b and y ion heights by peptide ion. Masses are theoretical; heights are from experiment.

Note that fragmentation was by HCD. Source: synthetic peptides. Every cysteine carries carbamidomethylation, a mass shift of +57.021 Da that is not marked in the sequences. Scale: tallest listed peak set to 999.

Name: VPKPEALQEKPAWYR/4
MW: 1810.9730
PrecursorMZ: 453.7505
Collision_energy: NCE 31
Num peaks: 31
175.119 43 y1
197.128 9 b2
311.682 6 b6^2+
325.223 6 b3
338.182 41 y2
346.679 80 y5^2+
397.549 2 y9^3+
410.727 20 y6^2+
475.248 9 y7^2+
496.593 70 y12^3+
524.262 55 y3
539.277 127 y8^2+
539.291 127 y13^3+
551.319 5 b5
571.642 55 y14^3+
595.299 54 y4
595.819 53 y9^2+
622.356 52 b6
631.338 127 y10^2+
692.352 499 y5
695.859 59 y11^2+
744.386 999 y12^2+
808.433 36 y13^2+
820.446 76 y6
863.499 2 b8
949.489 78 y7
992.541 2 b9
1077.548 73 y8
1190.632 22 y9
1261.669 20 y10
1390.711 5 y11

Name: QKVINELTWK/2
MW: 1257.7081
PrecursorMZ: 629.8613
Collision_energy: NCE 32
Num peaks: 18
147.113 443 y1
257.161 94 b2
333.192 605 y2
356.229 320 b3
434.240 543 y3
469.313 33 b4
547.324 301 y4
556.809 8 b9^2+
565.832 178 y9^2+
676.366 216 y5
712.399 17 b6
790.409 836 y6
825.483 13 b7
903.493 999 y7
926.531 28 b8
1002.562 990 y8
1112.610 30 b9
1130.657 41 y9

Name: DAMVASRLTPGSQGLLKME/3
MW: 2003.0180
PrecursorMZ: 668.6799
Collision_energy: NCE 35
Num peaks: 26
148.060 425 y1
187.071 810 b2
279.101 387 y2
318.112 999 b3
366.179 102 b7^2+
407.196 723 y3
417.180 217 b4
488.217 47 b5
520.280 318 y4
521.771 32 b10^2+
530.279 417 y10^2+
633.364 68 y5
686.338 39 b14^2+
690.385 345 y6
715.395 85 y13^2+
731.350 198 b7
758.911 153 y14^2+
794.430 573 y15^2+
818.444 69 y7
843.964 420 y16^2+
905.476 63 y8
909.484 148 y17^2+
945.482 601 b9
962.498 118 y9
1059.550 400 y10
1099.556 59 b11

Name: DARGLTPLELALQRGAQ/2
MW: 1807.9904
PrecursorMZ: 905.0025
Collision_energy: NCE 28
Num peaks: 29
147.076 33 y1
275.135 10 y3
343.172 54 b3
431.236 7 y4
513.278 8 b5
533.798 9 b10^2+
559.295 8 y5
569.317 14 b11^2+
598.343 10 y11^2+
614.326 35 b6
648.867 6 y12^2+
672.379 14 y6
743.416 12 y7
767.939 78 b14^2+
796.449 19 b15^2+
811.970 27 y15^2+
824.462 10 b8
831.968 79 b16^2+
847.489 999 y16^2+
856.500 53 y8
953.505 51 b9
985.543 10 y9
1066.589 14 b10
1137.626 14 b11
1195.679 69 y11
1250.710 12 b12
1296.727 16 y12
1378.769 10 b13
1466.833 15 y14

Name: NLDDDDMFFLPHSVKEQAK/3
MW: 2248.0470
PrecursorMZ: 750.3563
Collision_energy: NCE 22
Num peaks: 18
147.113 13 y1
228.134 376 b2
343.161 41 b3
346.208 12 y3
458.188 20 b4
512.283 69 y9^2+
568.825 50 y10^2+
573.215 14 b5
603.346 11 y5
642.359 67 y11^2+
715.893 97 y12^2+
781.413 60 y13^2+
789.446 12 y7
838.927 52 y14^2+
896.440 79 y15^2+
953.954 183 y16^2+
1011.467 999 y17^2+
1023.558 30 y9

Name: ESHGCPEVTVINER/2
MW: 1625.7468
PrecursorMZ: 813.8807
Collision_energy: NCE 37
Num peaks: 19
175.119 200 y1
304.162 48 y2
354.141 157 b3
411.162 144 b4
418.204 59 y3
531.289 90 y4
571.193 118 b5
630.357 73 y5
705.843 67 y12^2+
731.405 180 y6
797.288 15 b7
830.473 174 y7
896.357 16 b8
959.516 66 y8
997.404 14 b9
1056.568 999 y9
1216.599 205 y10
1273.620 475 y11
1410.679 15 y12

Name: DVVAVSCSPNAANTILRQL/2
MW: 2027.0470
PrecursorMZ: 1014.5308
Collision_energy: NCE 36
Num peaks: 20
132.102 15 y1
215.103 621 b2
314.171 999 b3
385.208 963 b4
416.262 207 y3
484.277 163 b5
529.346 189 y4
571.309 39 b6
605.849 46 y11^2+
642.430 74 y5
743.477 78 y6
857.520 140 y7
915.424 156 b9
928.557 141 y8
999.595 101 y9
1113.637 37 y10
1210.690 531 y11
1297.722 215 y12
1457.753 106 y13
1544.785 186 y14

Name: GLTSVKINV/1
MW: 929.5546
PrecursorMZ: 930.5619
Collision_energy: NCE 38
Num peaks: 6
171.113 999 b2
232.129 352 y2
272.160 620 b3
359.193 341 b4
473.308 372 y4
699.440 429 b7

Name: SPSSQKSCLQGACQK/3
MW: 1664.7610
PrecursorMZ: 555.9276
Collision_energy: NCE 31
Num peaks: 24
147.113 88 y1
185.092 335 b2
272.124 78 b3
275.171 43 y2
346.163 52 y6^2+
431.690 50 b8^2+
435.202 125 y3
488.232 46 b9^2+
506.239 67 y4
552.261 62 b10^2+
563.261 582 y5
590.284 102 y10^2+
654.313 84 y11^2+
691.319 178 y6
696.306 78 b13^2+
697.829 356 y12^2+
741.345 999 y13^2+
789.872 82 y14^2+
804.403 94 y7
862.372 58 b8
964.434 51 y8
975.456 49 b9
1051.466 112 y9
1179.561 47 y10

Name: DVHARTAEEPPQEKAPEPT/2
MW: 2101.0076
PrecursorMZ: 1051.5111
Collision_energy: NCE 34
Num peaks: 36
120.066 31 y1
215.103 2 b2
217.118 999 y2
346.161 23 y3
352.162 79 b3
423.199 31 b4
443.214 198 y4
505.239 42 b9^2+
514.251 116 y5
553.765 128 b10^2+
579.300 45 b5
602.291 21 b11^2+
611.801 2 y11^2+
642.346 62 y6
666.321 60 b12^2+
680.347 17 b6
730.842 82 b13^2+
751.385 32 b7
771.388 13 y7
794.889 55 b14^2+
830.408 319 b15^2+
875.934 5 y16^2+
878.934 31 b16^2+
880.427 126 b8
899.447 6 y8
943.456 95 b17^2+
944.463 41 y17^2+
991.982 7 b18^2+
993.998 15 y18^2+
996.500 11 y9
1009.470 490 b9
1093.552 87 y10
1106.522 44 b10
1203.575 3 b11
1222.595 4 y11
1331.634 23 b12

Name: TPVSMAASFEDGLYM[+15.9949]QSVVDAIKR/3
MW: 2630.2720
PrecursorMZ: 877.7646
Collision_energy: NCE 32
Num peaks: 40
175.119 600 y1
199.108 636 b2
244.171 66 y4^2+
298.176 433 b3
303.214 311 y2
385.208 379 b4
416.298 121 y3
444.269 49 y8^2+
487.335 890 y4
508.298 48 y9^2+
516.249 142 b5
581.816 163 y10^2+
587.286 244 b6
602.362 564 y5
658.323 230 b7
663.348 198 y11^2+
701.430 847 y6
745.355 119 b8
748.401 178 y13^2+
800.499 507 y7
805.914 97 y14^2+
887.531 999 y8
892.423 70 b9
943.969 63 y16^2+
987.485 203 y17^2+
1015.589 815 y9
1021.466 70 b10
1023.004 164 y18^2+
1058.523 152 y19^2+
1124.043 96 y20^2+
1162.625 399 y10
1167.559 235 y21^2+
1193.514 293 b12
1217.093 64 y22^2+
1306.598 108 b13
1325.688 326 y11
1438.772 45 y12
1495.794 111 y13
1610.821 67 y14
1739.863 60 y15

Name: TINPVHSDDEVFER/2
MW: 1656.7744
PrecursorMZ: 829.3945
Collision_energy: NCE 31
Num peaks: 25
175.119 206 y1
215.139 329 b2
329.182 416 b3
426.235 114 b4
451.230 87 y3
525.303 38 b5
550.298 120 y4
567.247 621 y9^2+
616.781 46 y10^2+
662.362 129 b6
665.307 999 y11^2+
679.341 217 y5
722.329 795 y12^2+
749.394 42 b7
778.871 47 y13^2+
794.368 215 y6
864.421 33 b8
909.395 167 y7
979.448 47 b9
996.427 835 y8
1133.486 983 y9
1232.554 154 y10
1329.607 479 y11
1443.650 117 y12
1483.670 26 b13

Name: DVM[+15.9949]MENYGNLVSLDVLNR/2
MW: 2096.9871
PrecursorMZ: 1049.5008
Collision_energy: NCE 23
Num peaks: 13
175.119 227 y1
289.162 227 y2
362.138 159 b3
402.246 483 y3
616.341 378 y5
622.221 168 b5
816.457 999 y7
899.327 300 b7
915.526 323 y8
942.453 219 y16^2+
1142.653 168 y10
1199.674 479 y11
1282.544 229 b11